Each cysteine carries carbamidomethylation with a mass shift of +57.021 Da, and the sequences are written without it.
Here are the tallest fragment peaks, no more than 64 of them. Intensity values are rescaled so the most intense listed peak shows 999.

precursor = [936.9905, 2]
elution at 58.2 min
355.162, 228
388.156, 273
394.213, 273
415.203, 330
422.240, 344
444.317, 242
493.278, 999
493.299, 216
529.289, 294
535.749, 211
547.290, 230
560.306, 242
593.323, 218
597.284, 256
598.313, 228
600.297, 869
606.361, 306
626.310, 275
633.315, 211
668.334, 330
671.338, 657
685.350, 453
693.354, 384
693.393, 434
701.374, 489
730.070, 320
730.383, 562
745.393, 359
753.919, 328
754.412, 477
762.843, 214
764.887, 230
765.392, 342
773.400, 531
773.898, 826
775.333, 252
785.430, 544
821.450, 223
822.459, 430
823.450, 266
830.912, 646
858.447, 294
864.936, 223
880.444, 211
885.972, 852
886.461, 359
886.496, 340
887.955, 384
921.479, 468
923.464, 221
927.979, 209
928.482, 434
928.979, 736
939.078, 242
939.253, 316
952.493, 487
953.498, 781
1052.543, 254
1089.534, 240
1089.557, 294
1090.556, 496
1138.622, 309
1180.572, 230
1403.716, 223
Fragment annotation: y_5 at 493.28 | y_6 at 606.36 | y_7 at 693.39 | y_8 at 821.45 | y_9 at 952.49 | y_10 at 1089.56 | y_13(2+) at 701.37 | y_15(2+) at 773.40 | y_16(2+) at 830.91 | b_6 at 600.30 | b_7 at 671.34 | b_9 at 921.48 | b_11 at 1180.57 | y_15-NH3(2+) at 764.89 | precursor-H2O(2+) at 927.98 | precursor-NH3(2+) at 928.48 | y_15-NH3(2+) isotope at 765.39 | y_15(2+) isotope at 773.90 | precursor-NH3(2+) isotope at 928.98
Interpretation: VIDSGQALHMQSIFAGAK (secure)
Calculated monoisotopic mass: 1871.9564 Da; Matched intensity: 39%; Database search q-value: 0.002; Observed mass: 1871.966 Da; Specificity: one end was not made by the enzyme; Order not shown by the fragments: V1-I2, S4-G5, F14-K18

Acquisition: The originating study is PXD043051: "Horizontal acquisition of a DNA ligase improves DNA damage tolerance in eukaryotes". Species: Adineta vaga. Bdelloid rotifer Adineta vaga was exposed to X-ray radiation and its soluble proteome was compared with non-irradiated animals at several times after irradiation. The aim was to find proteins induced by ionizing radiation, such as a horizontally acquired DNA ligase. Recorded for this sample: material: whole animal soluble protein extract. For digestion, trypsin was used. Tandem mass spectra were obtained on timsTOF Pro.